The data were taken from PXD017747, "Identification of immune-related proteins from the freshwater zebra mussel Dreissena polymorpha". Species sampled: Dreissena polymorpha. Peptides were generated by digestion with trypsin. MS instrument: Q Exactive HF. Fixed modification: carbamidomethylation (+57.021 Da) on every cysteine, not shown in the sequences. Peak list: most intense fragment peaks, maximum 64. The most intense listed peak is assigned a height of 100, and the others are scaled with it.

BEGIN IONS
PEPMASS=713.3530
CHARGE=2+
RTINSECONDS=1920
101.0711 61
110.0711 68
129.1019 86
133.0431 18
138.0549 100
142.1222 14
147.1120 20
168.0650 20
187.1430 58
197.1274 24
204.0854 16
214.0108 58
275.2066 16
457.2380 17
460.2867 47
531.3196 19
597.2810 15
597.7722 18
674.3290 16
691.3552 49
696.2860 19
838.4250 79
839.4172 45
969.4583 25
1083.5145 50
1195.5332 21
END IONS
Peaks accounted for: y_1 (147.1120), y_2 (275.2066), y_4 (460.2867), y_5 (531.3196), y_6 (691.3552), y_7 (838.4250), y_8 (969.4583), y_9 (1083.5145), b_4 (457.2380), y_1-H2O (129.1019), y_6-NH3 (674.3290), y_10-NH3++ (597.7722), b_2-H2O (197.1274), a_2 (187.1430), imm. Q (101.0711), imm. C(cam) (133.0431)
Proposed peptide: LTQNMFCAGQKK
Estimated confidence: 0.99
Also possible: nothing close
Modifications: only the fixed ones; Theoretical neutral mass: 1424.6904 Da; Species: Dreissena polymorpha; Precursor neutral mass: 1424.691 Da